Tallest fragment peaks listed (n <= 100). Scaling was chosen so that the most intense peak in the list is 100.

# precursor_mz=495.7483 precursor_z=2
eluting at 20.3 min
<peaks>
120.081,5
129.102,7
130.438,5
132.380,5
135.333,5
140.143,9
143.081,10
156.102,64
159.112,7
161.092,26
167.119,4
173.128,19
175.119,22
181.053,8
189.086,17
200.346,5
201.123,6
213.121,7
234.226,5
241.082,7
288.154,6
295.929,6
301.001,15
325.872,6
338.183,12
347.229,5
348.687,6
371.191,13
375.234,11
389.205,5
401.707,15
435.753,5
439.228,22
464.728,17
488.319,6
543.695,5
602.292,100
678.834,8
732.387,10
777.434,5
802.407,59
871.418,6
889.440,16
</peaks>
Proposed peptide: TSK[Lactyl]YTYR
Match confidence: probable, 90%
Alternative assignments: -
Modified residues: lactylation on K3 | Molecular formula: C44H67N11O15 | Precursor error: +0.2 ppm | Cleavages seen: 6 of 6 | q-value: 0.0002 | Precursor neutral mass: 989.482 Da
Interpreted peaks:
161.092 → a2
175.119 → y1
189.086 → b2
288.154 → int. SK[Lactyl]
338.183 → y2
371.191 → b3-H2O
389.205 → b3
401.707 → y5(2+)
439.228 → y3
602.292 → y4
802.407 → y5
889.440 → y6

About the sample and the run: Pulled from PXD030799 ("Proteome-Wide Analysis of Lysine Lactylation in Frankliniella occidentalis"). Biological source: Frankliniella sp. BIOUG14947-G11. The sample was digested using trypsin. MS/MS on Q Exactive HF, fragmentation by HCD.